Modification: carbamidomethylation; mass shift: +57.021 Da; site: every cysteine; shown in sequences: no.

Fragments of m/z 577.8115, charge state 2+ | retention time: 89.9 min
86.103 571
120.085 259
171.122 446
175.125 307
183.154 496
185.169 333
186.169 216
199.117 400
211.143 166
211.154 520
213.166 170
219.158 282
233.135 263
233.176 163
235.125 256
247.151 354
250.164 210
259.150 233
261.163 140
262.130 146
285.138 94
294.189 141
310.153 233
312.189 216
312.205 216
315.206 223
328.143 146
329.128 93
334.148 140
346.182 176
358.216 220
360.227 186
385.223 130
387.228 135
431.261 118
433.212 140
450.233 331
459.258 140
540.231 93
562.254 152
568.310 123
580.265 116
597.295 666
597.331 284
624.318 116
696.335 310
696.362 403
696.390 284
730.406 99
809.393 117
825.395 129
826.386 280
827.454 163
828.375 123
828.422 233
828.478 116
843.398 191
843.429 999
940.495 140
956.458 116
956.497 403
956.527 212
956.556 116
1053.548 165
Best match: TPLFVFSSTR
Assignment confidence: high, 99%
Mods: none | Calculated mass: 1153.6132 Da | Precursor mass error: -4.1 ppm | Backbone bonds with an ion: 6 of 9 | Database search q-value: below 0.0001 | Neutral mass: 1153.608 Da
Ions assigned: 843.429 -> y7, 597.295 -> y5, 696.362 -> y6, 450.233 -> y4, 358.216 -> int PLF, 312.189 -> b3, 956.527 -> y8, 360.227 -> int LFV, 1053.548 -> y9, 459.258 -> b4, 431.261 -> a4, 580.265 -> y5-NH3

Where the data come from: Recorded for this sample: organism: Helicobacter pylori. Digestion enzyme: trypsin.